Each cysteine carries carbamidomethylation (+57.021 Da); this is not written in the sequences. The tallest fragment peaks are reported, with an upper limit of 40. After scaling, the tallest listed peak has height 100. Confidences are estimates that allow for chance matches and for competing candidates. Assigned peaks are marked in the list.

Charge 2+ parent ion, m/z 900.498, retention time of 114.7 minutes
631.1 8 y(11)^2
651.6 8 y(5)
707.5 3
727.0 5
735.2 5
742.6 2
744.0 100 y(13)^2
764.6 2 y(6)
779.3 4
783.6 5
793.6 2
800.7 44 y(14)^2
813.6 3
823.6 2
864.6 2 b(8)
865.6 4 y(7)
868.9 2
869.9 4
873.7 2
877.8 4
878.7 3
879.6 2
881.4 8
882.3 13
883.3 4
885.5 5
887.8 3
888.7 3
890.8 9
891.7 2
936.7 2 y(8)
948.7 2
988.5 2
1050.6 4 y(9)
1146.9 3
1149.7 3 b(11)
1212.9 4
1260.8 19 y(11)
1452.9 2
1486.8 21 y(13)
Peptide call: TVLPEPINATISLFER, probability 99%
Modified residues: none; Monoisotopic mass: 1798.9829 Da; Intensity explained: 66%; Bonds covered: 8 of 15; From protein: SED5-binding protein 2 (SFB2, P53953); Observed mass: 1798.981 Da

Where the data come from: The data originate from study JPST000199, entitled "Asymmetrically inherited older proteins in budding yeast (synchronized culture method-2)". Sample organism: Saccharomyces cerevisiae. The study seeks yeast proteins whose older copies are preferentially retained by mother cells at division, which may contribute to replicative aging. Virgin G1 cells were grown through one synchronized cycle while newly synthesized proteins were labelled with stable-isotope amino acids; mother and daughter cells were then separated and their proteomes analysed in three datasets, each fractionated. Experimental condition: run type: fraction series; material: mother cells; time: one synchronized cell cycle from virgin G1 cells; fraction: 5. The proteins underwent trypsin digestion. Mass spectrometer used: LTQ Orbitrap. Expect fragment mass errors of up to 0.5 m/z.